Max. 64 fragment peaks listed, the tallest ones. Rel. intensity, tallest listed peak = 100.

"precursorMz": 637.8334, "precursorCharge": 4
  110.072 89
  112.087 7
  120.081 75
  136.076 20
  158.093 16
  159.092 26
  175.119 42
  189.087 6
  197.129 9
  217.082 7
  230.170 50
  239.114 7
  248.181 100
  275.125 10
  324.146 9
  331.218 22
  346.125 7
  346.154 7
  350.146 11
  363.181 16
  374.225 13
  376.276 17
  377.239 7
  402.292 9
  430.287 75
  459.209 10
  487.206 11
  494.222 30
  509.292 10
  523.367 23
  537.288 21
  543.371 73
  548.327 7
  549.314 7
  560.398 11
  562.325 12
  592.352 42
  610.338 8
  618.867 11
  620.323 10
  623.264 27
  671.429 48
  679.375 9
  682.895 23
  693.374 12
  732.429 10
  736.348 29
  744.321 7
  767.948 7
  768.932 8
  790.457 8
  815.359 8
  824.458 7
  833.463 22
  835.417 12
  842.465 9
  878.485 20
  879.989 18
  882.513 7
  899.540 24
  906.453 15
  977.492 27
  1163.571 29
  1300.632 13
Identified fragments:
110.072: imm(H)
112.087: imm(R-NH3)
158.093: y1-NH3+
159.092: imm(W)
175.119: y1+
230.170: cleaved tag
275.125: int. HH
324.146: int. HW
331.218: b1+
346.154: y3-NH3+
350.146: int. PDH
363.181: y3+
402.292: a2+
430.287: b2+
487.206: int. PDHH
494.222: y4+
543.371: b3+
623.264: y5+
671.429: b4+
693.374: b10++
736.348: y6+
744.321: int. PDHHWA
835.417: y7+
882.513: b6-NH3+
899.540: b6+
906.453: y8+
977.492: y9+
1163.571: y10+
1300.632: y11+
Proposed peptide: [TMT6plex]-TVLQIDPDHHWAAVLEMGMR - 99%
Mods: a TMT 6/10/11-plex tag on the N-terminus | Elemental formula: C110[13C]4H179N30[15N]O31S2 | Monoisotopic mass: 2547.2929 Da | Explained intensity: 56% | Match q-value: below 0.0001 | Observed mass: 2547.304 Da | Order taken from the database: I5-D6, P7-H9, G18-M19

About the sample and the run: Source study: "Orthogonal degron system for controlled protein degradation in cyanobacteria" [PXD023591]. Sample from Synechococcus elongatus PCC 7942 = FACHB-805. Sample details: strain: PCC 7942; method: TMT labelling, nanoLC-MS/MS Q Exactive HF-X, HCD DDA; mixed conditions: uninduced, 2 h induced, 4 h induced degron system (3 replicates each). The enzyme used for digestion was trypsin.